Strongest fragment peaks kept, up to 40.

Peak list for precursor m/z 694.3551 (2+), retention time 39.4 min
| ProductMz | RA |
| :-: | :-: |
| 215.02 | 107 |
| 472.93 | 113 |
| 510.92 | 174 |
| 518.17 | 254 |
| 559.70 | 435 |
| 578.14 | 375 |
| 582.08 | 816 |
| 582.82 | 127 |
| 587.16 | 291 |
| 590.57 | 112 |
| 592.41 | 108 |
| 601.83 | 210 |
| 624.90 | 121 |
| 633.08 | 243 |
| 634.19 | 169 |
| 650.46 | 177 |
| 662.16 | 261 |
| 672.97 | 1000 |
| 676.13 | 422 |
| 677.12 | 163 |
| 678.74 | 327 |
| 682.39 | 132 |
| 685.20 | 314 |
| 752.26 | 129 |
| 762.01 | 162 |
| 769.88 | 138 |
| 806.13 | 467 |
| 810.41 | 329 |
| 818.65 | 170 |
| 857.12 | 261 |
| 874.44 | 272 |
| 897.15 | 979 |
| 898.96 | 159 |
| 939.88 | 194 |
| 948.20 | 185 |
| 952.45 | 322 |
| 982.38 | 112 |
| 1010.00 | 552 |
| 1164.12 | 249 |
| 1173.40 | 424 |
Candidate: TLYLSLDPYM(ox)R
Certainty: firm, 99%
Modified residues: oxidation on M10 | Molecular formula: C63H98N14O19S | Mass error: +7.4 ppm | Bonds covered: 5 of 10 | Precursor neutral mass: 1386.696 Da | Residues the ladder does not order: T1-L2, L6-D7, P8-R11
Peak annotations:
b2	215.02
b4-H2O	472.93
b5	578.14
y4	582.08
y9++	587.16
prec-H2O++	685.20
b7	806.13
y6	810.41
y7	897.15
y8	1010.00
y9	1173.40

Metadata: The digest was prepared with trypsin. The measurements used LTQ Orbitrap as the mass spectrometer and CID for fragmentation. The fragment scans are low resolution (about ±0.5 m/z).